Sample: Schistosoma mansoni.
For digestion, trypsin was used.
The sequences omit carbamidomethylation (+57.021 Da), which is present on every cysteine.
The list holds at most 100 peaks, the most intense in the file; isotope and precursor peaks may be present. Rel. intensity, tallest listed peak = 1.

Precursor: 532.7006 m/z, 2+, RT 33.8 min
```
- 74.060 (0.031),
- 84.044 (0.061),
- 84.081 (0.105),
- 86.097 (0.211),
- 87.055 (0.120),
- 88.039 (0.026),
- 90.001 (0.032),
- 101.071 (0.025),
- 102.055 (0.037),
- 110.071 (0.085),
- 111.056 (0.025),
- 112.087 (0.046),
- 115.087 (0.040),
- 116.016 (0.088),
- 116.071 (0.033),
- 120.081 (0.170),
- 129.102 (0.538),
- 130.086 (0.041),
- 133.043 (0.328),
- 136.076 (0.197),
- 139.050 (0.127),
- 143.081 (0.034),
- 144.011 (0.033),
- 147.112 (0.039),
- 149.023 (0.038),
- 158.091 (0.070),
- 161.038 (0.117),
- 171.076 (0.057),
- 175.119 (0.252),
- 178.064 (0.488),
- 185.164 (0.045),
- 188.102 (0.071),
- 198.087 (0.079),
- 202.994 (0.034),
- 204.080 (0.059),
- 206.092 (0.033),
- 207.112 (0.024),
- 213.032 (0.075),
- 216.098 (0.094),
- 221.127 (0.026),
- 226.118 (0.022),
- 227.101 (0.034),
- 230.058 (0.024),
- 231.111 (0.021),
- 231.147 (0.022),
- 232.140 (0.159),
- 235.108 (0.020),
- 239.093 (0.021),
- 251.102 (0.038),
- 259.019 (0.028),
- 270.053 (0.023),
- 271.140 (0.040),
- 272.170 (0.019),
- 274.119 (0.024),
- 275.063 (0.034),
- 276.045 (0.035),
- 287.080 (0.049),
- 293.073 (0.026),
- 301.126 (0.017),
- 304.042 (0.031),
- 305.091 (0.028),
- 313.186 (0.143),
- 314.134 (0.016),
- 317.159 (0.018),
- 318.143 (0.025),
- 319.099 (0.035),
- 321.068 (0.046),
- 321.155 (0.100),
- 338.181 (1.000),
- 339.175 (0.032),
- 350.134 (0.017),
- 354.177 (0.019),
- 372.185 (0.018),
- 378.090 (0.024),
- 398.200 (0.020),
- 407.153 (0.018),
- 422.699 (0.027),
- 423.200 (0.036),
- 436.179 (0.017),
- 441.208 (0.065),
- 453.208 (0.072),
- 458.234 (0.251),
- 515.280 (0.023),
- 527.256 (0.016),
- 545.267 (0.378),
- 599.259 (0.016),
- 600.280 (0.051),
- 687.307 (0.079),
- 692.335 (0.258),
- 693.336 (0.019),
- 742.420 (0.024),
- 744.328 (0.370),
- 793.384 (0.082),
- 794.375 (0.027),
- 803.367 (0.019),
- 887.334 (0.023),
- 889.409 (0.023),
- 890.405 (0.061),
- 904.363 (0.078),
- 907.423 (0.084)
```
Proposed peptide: CCGSFDYR (prob. 0.99)
Modifications: only the fixed ones | Molecular formula: C43H61N13O15S2 | Monoisotopic mass: 1063.3852 Da | Matched intensity: 37% | Bonds covered: 7 of 7 | Protein's organism: Schistosoma mansoni
Ion assignments:
338.181,y2
744.328,y6
133.043,a1
175.119,y1
136.076,imm(Y)
120.081,imm(F)
321.155,y2-NH3
687.307,y5
904.363,y7
453.208,y3
158.091,y1-NH3
600.280,y4
287.080,internal CGS-H2O
321.068,b2
112.087,imm(R-NH3)
305.091,internal CGS
88.039,imm(D)
293.073,a2
378.090,b3
887.334,y7-NH3
407.153,internal GSFD
350.134,internal SFD
436.179,y3-NH3
Likely interfering peptide: GVNTFSPEGR (2+, m/z 532.26): y2 232.140, b3 271.140, b4 372.185, y4 458.234, y5 545.267, y6 692.335, y7 793.384, b9 889.409, y8 907.423